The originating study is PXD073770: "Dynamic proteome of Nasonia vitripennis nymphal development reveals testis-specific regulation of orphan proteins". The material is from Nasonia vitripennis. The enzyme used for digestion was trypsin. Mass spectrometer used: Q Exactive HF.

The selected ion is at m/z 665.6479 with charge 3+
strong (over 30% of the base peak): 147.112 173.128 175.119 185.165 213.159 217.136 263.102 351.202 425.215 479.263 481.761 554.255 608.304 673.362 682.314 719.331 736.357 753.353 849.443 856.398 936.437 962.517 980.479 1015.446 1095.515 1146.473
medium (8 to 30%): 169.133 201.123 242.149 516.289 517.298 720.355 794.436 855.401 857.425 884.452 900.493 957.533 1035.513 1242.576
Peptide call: HSSIEQAFDMLQEQGFK
Match probability: 99%
Mods: none | Molecular formula: C87H131N23O29S | Calculated mass: 1993.9204 Da | Mass error: +0.7 ppm | Intensity explained: 58% | Organism: Nasonia vitripennis | Stretches of unproven order: H1-I4, G15-F16
Marked peaks:
b7: 753.353
b9: 1015.446
y6: 736.357
y7: 849.443
b6: 682.314
y9: 1095.515
b5: 554.255
y6-NH3: 719.331
y5: 608.304
b4: 425.215
y8: 980.479
y1: 147.112
y3: 351.202
int FD: 263.102
int SI-CO: 173.128
b10: 1146.473
y4: 479.263
y10: 1242.576
int SI: 201.123
int LQ: 242.149